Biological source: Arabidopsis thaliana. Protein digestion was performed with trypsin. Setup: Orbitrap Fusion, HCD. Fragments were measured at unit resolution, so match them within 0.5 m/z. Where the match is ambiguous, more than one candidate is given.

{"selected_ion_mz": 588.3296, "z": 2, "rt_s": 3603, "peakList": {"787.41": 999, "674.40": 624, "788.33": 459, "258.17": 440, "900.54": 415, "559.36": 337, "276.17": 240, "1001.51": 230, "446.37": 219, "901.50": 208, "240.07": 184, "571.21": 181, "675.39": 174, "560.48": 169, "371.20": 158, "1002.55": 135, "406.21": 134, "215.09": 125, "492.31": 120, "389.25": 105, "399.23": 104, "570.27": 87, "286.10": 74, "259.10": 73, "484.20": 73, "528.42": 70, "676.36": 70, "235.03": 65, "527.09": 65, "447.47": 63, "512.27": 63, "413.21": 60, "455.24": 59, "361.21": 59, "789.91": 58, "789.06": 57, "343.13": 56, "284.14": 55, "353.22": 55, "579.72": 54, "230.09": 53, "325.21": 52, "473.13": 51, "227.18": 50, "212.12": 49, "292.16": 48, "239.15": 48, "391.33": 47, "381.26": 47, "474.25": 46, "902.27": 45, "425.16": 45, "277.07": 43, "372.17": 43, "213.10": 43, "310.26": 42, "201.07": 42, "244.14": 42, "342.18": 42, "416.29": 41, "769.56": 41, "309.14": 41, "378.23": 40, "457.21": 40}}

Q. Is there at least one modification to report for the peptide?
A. No, there is none to report.

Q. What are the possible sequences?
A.
1. SSTLLDLGIEK | 99%

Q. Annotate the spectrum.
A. 258.17 is b(3)-H2O, 276.17 is y(2) or b(3), 361.21 is a(4), 371.20 is b(4)-H2O or y(3)-H2O, 389.25 is b(4) or y(3), 446.37 is y(4), 447.47 is y(4) 13C, 484.20 is b(5)-H2O, 492.31 is y(9)-H2O²⁺, 559.36 is y(5), 674.40 is y(6), 675.39 is y(6) 13C, 787.41 is y(7) or b(8), 900.54 is y(8), 901.50 is y(8) 13C, 1001.51 is y(9), 1002.55 is y(9) 13C